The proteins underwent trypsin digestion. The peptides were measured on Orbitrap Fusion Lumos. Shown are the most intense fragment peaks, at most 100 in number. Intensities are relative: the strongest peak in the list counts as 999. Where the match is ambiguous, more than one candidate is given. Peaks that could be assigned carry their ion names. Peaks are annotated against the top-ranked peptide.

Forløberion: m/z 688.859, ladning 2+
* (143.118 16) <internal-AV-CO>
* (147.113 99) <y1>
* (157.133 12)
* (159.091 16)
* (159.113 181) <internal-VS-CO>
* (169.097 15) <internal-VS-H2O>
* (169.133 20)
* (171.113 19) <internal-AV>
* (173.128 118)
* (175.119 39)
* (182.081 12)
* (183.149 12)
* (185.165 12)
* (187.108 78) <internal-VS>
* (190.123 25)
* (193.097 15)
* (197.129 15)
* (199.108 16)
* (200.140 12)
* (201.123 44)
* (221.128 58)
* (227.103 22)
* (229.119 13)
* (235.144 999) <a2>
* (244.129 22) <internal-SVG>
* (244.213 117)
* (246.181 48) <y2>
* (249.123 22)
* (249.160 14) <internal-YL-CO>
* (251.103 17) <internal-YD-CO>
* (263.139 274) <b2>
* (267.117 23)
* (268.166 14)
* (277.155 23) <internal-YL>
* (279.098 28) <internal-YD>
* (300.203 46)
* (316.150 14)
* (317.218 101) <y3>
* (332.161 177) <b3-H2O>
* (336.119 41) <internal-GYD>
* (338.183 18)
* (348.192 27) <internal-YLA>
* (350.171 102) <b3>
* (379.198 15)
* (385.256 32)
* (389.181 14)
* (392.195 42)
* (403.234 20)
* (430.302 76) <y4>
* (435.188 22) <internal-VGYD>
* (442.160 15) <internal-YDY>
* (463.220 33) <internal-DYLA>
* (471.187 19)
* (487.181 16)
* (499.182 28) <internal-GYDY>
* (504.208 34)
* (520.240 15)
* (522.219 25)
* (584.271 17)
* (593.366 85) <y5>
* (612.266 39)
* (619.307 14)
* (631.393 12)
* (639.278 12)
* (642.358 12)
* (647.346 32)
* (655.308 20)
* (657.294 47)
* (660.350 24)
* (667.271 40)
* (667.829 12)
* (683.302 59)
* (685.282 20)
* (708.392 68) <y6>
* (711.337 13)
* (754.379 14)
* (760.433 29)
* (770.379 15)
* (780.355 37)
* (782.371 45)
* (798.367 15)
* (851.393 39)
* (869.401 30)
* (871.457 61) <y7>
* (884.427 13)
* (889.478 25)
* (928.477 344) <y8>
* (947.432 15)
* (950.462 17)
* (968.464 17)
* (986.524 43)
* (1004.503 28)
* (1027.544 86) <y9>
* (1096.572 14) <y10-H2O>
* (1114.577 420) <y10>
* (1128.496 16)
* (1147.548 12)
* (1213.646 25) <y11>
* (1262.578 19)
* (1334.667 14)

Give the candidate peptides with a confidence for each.
YVSVGYDYLAVK
ID confidence: 0.99

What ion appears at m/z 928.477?
The signal at m/z 928.477 corresponds to y8, namely the last 8 residues (GYDYLAVK), charge 1+.